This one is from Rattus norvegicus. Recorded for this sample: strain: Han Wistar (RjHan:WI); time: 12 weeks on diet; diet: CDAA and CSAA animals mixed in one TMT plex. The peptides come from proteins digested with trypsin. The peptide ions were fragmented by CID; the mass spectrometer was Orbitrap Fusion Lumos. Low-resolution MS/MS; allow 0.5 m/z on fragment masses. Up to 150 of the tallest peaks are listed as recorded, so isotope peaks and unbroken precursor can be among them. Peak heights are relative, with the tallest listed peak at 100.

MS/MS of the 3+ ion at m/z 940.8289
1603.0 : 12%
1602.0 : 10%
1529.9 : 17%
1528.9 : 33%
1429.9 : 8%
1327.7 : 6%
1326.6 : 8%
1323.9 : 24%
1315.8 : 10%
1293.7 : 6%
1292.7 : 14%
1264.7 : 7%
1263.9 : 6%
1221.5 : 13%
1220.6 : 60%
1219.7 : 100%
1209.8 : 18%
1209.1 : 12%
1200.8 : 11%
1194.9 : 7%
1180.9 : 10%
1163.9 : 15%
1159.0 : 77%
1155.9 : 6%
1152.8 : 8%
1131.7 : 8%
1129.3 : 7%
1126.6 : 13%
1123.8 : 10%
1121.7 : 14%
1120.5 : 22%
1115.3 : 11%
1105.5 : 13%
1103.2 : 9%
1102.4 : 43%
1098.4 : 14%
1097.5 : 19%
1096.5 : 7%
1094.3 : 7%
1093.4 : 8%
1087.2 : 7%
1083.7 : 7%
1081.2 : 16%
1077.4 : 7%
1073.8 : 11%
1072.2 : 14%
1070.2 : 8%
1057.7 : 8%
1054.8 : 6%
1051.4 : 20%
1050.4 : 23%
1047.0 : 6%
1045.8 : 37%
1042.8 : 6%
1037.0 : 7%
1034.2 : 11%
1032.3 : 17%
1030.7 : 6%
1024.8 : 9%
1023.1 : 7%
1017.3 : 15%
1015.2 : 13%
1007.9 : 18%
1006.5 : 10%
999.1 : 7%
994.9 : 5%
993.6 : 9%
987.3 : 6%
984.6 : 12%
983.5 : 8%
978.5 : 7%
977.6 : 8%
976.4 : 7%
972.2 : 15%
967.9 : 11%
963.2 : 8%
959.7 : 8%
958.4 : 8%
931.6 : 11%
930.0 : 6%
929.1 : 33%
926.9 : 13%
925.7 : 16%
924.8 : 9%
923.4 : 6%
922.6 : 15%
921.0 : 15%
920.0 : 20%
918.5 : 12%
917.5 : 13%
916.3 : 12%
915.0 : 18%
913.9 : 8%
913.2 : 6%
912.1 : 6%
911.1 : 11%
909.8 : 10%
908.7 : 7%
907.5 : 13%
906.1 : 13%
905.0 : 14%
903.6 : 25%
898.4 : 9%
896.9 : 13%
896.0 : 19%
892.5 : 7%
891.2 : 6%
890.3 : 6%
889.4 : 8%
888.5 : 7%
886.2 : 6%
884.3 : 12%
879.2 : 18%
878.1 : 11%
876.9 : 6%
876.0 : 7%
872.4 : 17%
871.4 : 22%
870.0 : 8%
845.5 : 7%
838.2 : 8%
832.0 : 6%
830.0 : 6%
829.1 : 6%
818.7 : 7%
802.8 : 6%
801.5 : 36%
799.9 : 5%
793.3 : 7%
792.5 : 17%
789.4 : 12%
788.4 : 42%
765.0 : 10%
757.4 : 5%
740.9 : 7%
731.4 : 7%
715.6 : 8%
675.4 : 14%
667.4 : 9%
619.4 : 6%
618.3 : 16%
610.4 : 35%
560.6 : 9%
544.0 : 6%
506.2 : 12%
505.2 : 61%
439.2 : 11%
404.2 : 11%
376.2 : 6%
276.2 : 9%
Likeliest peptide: (tmt)-DGC(cam)LLFGQVPLVEIDGM(ox)LLTQTR
Reliability: 99%
Modifications: a TMT 6/10/11-plex tag on the N-terminus, carbamidomethylation on C3 and oxidation on M17
Monoisotopic mass: 2819.4764 Da
Matched intensity: 41%
Bonds covered: 15 of 22
Precursor neutral mass: 2819.465 Da
Annotated peaks: y2 = 276.2, y3 = 404.2, y4 = 505.2, y4 M+1 = 506.2, b9++ = 610.4, y5 = 618.3, y5 M+1 = 619.4, b4 = 675.4, y6 = 731.4, b12++ = 765.0, b5 = 788.4, b5 M+1 = 789.4, y14++ = 801.5, a6 = 907.5, y16++ = 915.0, b6-H2O or y8-H2O = 917.5, b16++ = 972.2, y18++ = 1017.3, b17++ = 1045.8, y9 = 1050.4, y19++ = 1073.8, b18++ = 1102.4, b8 = 1120.5, b19++ = 1159.0, b20++ = 1209.1, b9 = 1219.7, b9 M+1 = 1220.6, y11 = 1292.7, y11 M+1 = 1293.7, b22++ = 1323.9, b11 = 1429.9, b12 = 1528.9, b12 M+1 = 1529.9